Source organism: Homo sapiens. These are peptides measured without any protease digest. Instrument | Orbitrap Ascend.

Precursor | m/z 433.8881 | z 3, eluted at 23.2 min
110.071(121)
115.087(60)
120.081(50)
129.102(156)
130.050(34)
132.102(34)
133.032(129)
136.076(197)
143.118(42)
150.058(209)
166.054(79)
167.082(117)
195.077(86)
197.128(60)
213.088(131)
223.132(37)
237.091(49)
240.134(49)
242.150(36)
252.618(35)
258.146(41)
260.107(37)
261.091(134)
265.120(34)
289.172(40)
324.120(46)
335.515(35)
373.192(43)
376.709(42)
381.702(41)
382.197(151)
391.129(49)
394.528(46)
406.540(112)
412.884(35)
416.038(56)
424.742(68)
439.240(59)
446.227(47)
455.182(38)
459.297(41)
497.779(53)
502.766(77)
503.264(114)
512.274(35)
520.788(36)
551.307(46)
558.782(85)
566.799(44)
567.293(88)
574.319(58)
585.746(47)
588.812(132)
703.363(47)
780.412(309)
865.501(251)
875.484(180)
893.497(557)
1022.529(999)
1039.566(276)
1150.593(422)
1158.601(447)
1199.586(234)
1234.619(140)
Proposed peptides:
1. KERHTQLEQM, probability 99%
Modified residues: none | Formula: C53H90N18O18S | Calculated monoisotopic mass: 1298.6401 Da | Error: +1.8 ppm | Share of listed intensity explained: 52% | Cleavages seen: 6 of 9 | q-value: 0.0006 | Source protein: Ribosome maturation protein SBDS (SBDS, Q9Y3A5) | Taxon: Homo sapiens | Precursor neutral mass: 1298.642 Da
Fragment assignments:
- 110.071: immonium H
- 150.058: y1
- 240.134: b2-H2O
- 242.150: int. QL
- 258.146: b2
- 260.107: y2-H2O
- 261.091: y2-NH3
- 381.702: b6-H2O 2+
- 382.197: b6-NH3 2+
- 502.766: b8-H2O 2+
- 503.264: b8-NH3 2+
- 551.307: b4
- 566.799: b9-H2O 2+
- 567.293: b9-NH3 2+
- 780.412: b6
- 865.501: a7
- 875.484: b7-H2O
- 893.497: b7
- 1022.529: b8
- 1150.593: b9